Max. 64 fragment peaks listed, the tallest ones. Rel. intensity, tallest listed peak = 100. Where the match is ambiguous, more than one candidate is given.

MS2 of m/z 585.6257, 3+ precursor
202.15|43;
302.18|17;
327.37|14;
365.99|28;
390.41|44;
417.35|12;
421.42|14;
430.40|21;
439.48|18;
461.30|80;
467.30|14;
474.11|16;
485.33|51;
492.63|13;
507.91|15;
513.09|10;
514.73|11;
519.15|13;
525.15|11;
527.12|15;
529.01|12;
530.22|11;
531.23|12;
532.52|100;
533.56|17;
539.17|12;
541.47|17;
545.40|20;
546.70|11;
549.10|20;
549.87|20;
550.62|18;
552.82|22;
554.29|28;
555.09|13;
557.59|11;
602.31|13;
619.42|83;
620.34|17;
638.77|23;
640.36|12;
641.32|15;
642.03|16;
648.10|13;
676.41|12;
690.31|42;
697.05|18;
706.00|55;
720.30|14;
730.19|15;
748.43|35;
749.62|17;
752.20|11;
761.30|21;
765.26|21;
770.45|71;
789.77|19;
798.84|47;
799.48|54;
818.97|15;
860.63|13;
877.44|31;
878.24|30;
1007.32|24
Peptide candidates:
* [+57.0215]-TGEEKYIEESAASKR [likely]
Observed mass: 1753.855 Da
Peak assignments:
m/z 390.41: y3
m/z 461.30: y4
m/z 532.52: y5
m/z 619.42: y6
m/z 748.43: y7
m/z 877.44: y8
m/z 439.48: y8++
m/z 641.32: y11++
m/z 706.00: y12++
m/z 770.45: y13++
m/z 798.84: y14++
m/z 474.11: b4
m/z 602.31: b5
m/z 765.26: b6
m/z 1007.32: b8
m/z 648.10: b11++
m/z 533.56: y5 isotope
m/z 620.34: y6 isotope
m/z 749.62: y7 isotope

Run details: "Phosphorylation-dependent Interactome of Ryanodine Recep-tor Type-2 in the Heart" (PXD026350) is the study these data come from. Organism: Mus musculus. Sample conditions: material: heart ventricle lysate. The digest was prepared with trypsin. Spectra were recorded on LTQ Orbitrap Discovery using CID fragmentation. Fragments were measured at unit resolution, so match them within 0.5 m/z.